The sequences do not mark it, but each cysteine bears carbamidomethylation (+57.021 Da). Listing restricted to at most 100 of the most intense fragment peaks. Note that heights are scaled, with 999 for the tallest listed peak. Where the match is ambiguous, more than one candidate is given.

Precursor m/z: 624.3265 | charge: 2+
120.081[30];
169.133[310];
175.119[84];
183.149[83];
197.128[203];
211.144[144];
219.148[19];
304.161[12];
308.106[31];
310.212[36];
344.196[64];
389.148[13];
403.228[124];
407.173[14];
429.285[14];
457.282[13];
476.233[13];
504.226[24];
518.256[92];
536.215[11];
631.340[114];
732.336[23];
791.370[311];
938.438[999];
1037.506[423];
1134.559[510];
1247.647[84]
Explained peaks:
175.119  y1+
304.161  y2+
403.228  y3+
518.256  y4+
631.340  y5+
791.370  y6+
938.438  y7+
1037.506  y8+
1134.559  y9+
211.144  b2+
310.212  b3+
457.282  b4+
183.149  a2+
429.285  a4+
1247.647  prec+
169.133  int(PV-CO)
197.128  int(PV)
308.106  int(FC)
344.196  int(PVF)
389.148  int(CID)
407.173  int(VFC)
504.226  int(PVFC)
536.215  int(FCID)
732.336  int(PVFCID)
120.081  Imm-F
Proposed sequence: IPVFCIDVER
Match confidence: near certain
Modifications: only the fixed ones
Formula: C56H90N14O16S
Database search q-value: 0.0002

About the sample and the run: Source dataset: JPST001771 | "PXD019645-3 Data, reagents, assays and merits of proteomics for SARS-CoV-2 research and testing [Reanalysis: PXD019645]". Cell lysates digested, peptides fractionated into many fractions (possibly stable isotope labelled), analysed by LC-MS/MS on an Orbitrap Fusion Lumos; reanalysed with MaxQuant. Sample conditions: material: cells. Digestion was done with trypsin. Spectra from Orbitrap Fusion Lumos.